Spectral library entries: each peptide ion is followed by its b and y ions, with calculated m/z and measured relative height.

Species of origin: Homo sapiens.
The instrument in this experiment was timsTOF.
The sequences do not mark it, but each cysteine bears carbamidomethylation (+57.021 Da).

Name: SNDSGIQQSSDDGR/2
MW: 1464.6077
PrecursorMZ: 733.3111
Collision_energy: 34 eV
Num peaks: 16
317.109 85 b3
347.167 23 y3
404.141 28 b4
461.163 38 b5
462.194 47 y4
549.226 30 y5
574.247 76 b6
636.258 80 y6
702.305 42 b7
764.317 100 y7
830.364 43 b8
892.375 60 y8
917.396 51 b9
1062.481 16 y10
1149.513 11 y11
1264.540 25 y12

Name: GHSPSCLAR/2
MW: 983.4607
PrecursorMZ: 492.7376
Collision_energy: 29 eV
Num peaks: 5
282.120 70 b3
606.303 37 y5
703.356 100 y6
790.388 51 y7
927.447 25 y8

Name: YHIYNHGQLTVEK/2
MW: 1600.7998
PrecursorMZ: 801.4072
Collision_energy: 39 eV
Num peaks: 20
276.155 26 y2
301.130 49 b2
375.224 39 y3
414.214 100 b3
476.271 56 y4
577.277 17 b4
589.356 25 y5
691.320 27 b5
717.414 35 y6
774.436 25 y7
828.379 10 b6
885.400 27 b7
911.495 24 y8
1013.459 24 b8
1025.537 22 y9
1126.543 21 b9
1188.601 25 y10
1227.591 15 b10
1301.685 14 y11
1455.702 19 b12

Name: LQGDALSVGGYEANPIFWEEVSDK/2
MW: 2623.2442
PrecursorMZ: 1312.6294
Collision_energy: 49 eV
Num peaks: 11
414.198 96 b4
598.320 100 b6
685.352 67 b7
706.325 50 y6
784.420 50 b8
841.441 66 b9
892.405 60 y7
898.463 42 b10
1039.473 30 y8
1061.526 76 b11
1563.733 32 y13

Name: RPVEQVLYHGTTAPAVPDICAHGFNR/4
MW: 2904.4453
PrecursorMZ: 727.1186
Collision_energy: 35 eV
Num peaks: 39
289.162 60 y2
315.659 59 y5²⁺
353.230 22 b3
411.745 26 b7²⁺
431.193 50 y7²⁺
436.230 30 y3
482.272 45 b4
487.735 100 y8²⁺
493.252 72 y4
493.277 57 b8²⁺
545.248 65 y9²⁺
561.806 49 b9²⁺
590.317 73 b10²⁺
593.775 71 y10²⁺
630.311 22 y5
640.841 69 b11²⁺
643.309 59 y11²⁺
691.365 31 b12²⁺
701.348 14 y6
709.399 26 b6
726.883 31 b13²⁺
727.354 47 y13²⁺
810.928 34 b15²⁺
822.483 43 b7
860.462 41 b16²⁺
861.378 27 y7
892.431 70 y17²⁺
966.502 65 b18²⁺
974.463 23 y8
985.547 15 b8
1023.044 43 b19²⁺
1089.489 15 y9
1103.060 27 b20²⁺
1122.605 36 b9
1138.578 51 b21²⁺
1148.568 29 y21²⁺
1186.542 25 y10
1285.611 10 y11
1453.700 27 y13

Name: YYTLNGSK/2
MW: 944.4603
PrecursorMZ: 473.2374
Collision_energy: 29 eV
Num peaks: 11
234.145 21 y2
291.166 56 y3
327.134 16 b2
405.209 13 y4
428.182 30 b3
518.293 56 y5
541.266 15 b4
619.341 100 y6
655.309 22 b5
782.404 27 y7
799.362 33 b7

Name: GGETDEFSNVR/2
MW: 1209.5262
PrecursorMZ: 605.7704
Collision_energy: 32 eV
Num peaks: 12
274.187 37 y2
388.230 44 y3
460.167 20 b5
475.262 47 y4
589.210 37 b6
622.331 61 y5
736.278 24 b7
751.373 50 y6
866.400 100 y7
967.448 20 y8
1036.422 8 b10
1096.491 18 y9

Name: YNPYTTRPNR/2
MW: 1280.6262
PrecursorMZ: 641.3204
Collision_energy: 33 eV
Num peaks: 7
278.114 46 b2
375.166 85 b3
386.215 88 y3
896.426 56 b7
907.474 63 y7
1004.527 79 y8
1107.522 100 b9

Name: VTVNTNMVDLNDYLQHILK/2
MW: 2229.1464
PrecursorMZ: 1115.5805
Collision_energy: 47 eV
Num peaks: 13
373.281 99 y3
510.340 72 y4
638.398 56 y5
760.366 41 b7
859.434 100 b8
974.461 42 b9
1029.573 43 y8
1087.545 93 b10
1143.616 43 y9
1201.588 44 b11
1256.700 71 y10
1316.615 40 b12
1371.727 98 y11